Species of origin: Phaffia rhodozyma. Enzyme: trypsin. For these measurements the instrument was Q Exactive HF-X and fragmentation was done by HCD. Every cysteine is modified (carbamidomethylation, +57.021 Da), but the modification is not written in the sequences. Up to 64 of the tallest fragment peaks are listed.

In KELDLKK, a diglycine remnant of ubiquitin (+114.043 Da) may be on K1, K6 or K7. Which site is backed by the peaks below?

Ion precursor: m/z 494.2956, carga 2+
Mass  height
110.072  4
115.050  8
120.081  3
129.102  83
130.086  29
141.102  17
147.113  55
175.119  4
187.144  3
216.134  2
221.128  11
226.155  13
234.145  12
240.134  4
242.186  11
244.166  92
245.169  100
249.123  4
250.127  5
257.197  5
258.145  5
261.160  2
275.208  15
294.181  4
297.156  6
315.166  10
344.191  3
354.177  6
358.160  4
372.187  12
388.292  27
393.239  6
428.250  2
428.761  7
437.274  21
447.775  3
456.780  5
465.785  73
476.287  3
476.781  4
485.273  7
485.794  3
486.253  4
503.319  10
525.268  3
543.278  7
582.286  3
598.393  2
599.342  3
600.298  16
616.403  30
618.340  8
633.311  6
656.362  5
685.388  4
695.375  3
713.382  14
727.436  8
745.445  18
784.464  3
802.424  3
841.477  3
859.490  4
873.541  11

Take y3 at 388.292, y5 at 616.403 and y6 at 745.445: this evidence fits K1 and not K6. Compatible with y1 at 147.113, y3 at 388.292 and y5 at 616.403: K1. Not compatible: K7. With the modification at K1, the peptide reads K(+114.04)ELDLKK.

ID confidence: firm
Assigned peaks:
* 129.102 = y1-H2O
* 130.086 = y1-NH3
* 147.113 = y1
* 257.197 = y2-H2O
* 275.208 = y2
* 344.191 = a2
* 354.177 = b2-H2O
* 358.160 = int. ELD
* 372.187 = b2
* 388.292 = y3
* 485.273 = b3
* 503.319 = y4
* 582.286 = b4-H2O
* 598.393 = y5-H2O
* 600.298 = b4
* 616.403 = y5
* 685.388 = a5
* 695.375 = b5-H2O
* 713.382 = b5
* 727.436 = y6-H2O
* 745.445 = y6
* 841.477 = b6